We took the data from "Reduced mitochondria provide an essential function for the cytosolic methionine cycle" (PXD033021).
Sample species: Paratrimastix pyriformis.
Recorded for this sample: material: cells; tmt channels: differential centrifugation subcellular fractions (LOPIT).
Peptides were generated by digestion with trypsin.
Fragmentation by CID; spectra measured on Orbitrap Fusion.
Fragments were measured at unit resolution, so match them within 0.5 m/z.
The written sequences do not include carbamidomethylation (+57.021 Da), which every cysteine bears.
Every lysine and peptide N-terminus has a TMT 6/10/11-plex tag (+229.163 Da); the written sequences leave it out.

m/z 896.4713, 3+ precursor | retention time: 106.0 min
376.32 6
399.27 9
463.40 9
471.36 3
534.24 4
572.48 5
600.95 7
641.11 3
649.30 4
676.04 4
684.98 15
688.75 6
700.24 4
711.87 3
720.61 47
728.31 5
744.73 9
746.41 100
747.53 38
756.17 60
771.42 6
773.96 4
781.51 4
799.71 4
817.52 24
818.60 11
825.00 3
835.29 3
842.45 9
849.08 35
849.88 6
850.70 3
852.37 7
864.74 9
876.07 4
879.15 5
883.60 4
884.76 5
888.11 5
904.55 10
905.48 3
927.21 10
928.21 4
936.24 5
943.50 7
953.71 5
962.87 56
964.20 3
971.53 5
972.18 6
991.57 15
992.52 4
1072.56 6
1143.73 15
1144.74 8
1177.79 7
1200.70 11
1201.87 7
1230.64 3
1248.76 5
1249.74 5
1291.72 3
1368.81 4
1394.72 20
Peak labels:
376.32,y1
463.40,y2
746.41,y5
817.52,y6
904.55,y7
991.57,y8
1177.79,y9
1248.76,y10
744.73,y13++
471.36,b3
771.42,b7
842.45,b8
943.50,b9
1072.56,b10
1143.73,b11
1200.70,b12
600.95,b12++
1368.81,b14
684.98,b14++
720.61,b15++
756.17,b16++
849.08,b17++
971.53,b20++
1230.64,y10-H2O
883.60,b18-H2O++
927.21,b19-H2O++
962.87,b20-H2O++
747.53,y5 13C
818.60,y6 13C
905.48,y7 13C
992.52,y8 13C
1201.87,b12 13C
Best candidate: VAAASAAATEAGPAAAWSSAPDASK
Probability correct: 0.99
Chemical formula: C111[13C]8H189N29[15N]2O39; Precursor mass error: -1.8 ppm; Share of listed intensity explained: 77%; Backbone bonds with an ion: 16 of 24; Protein: Vacuolar protein sorting-associated protein 13a (PAPYR_9288, A0ABQ8UEC9); Organism: Paratrimastix pyriformis; Measured neutral mass: 2686.392 Da; Order not fixed by the main ion series: V1-A3, A4-A7, P13-A14, P21-A23